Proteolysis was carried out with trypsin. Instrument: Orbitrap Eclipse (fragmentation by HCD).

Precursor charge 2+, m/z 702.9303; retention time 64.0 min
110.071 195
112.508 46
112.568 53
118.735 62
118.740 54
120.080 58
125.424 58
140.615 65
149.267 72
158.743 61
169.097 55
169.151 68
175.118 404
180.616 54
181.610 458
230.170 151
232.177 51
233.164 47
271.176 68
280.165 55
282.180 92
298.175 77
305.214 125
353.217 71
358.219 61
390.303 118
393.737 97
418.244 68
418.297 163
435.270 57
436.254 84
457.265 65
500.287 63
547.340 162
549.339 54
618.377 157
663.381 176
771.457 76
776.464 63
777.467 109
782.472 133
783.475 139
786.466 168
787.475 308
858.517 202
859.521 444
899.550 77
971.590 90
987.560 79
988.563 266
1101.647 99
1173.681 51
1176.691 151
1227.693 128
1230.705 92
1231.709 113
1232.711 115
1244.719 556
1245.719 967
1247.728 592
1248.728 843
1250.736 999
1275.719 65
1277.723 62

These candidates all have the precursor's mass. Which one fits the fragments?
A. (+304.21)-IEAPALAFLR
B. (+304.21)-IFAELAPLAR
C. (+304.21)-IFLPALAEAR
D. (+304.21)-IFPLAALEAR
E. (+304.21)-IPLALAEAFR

(+304.21)-IEAPALAFLR (A). Match counts for b and y ions: 10 for A, 3 for B, 4 for C, 4 for D and 3 for E.

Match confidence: 99%
Fragment assignments: 120.08 -> imm(F) | 175.12 -> y1 | 271.18 -> y2-NH3 | 305.21 -> cleaved tag | 390.30 -> a1 | 418.24 -> y3-NH3 | 418.30 -> b1 | 435.27 -> y3 | 547.34 -> b2 | 618.38 -> b3 | 786.47 -> b5 | 787.48 -> y7 | 858.52 -> y8 | 899.55 -> b6 | 987.56 -> y9